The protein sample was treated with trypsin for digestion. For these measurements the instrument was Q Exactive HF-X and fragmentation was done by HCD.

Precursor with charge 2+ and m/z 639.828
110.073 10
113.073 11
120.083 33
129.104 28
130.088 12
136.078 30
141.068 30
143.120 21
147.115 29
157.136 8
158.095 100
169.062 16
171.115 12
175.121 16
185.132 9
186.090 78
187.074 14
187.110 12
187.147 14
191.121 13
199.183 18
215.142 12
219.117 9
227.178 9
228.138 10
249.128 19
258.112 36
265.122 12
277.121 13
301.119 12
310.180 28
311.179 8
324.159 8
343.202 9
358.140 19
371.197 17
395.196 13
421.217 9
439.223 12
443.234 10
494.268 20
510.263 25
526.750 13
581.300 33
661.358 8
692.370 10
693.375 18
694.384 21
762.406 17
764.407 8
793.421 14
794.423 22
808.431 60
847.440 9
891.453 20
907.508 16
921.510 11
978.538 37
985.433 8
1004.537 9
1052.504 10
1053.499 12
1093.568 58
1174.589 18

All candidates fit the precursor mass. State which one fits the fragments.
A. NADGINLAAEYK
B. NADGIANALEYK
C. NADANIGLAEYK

A = NADGINLAAEYK.

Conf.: confident
Fragment assignments:
y1-H2O	129.10
y1-NH3	130.09
Imm-Y	136.08
int. GI-CO	143.12
y1	147.12
int. LA-CO	157.14
a2	158.10
b2-NH3	169.06
int. GI	171.12
int. LA	185.13
b2	186.09
int. IN	228.14
b3	301.12
y2	310.18
b4	358.14
y3-H2O	421.22
y3	439.22
y4	510.26
y5	581.30
y6	694.38
y7	808.43
y8	921.51
y9	978.54
y10	1093.57
Probable second peptide in the scan: ADALITPTPYSK [z=2] - b2 187.07, b3 258.11, b4 371.20, y4 494.27, y6 692.37, y7 793.42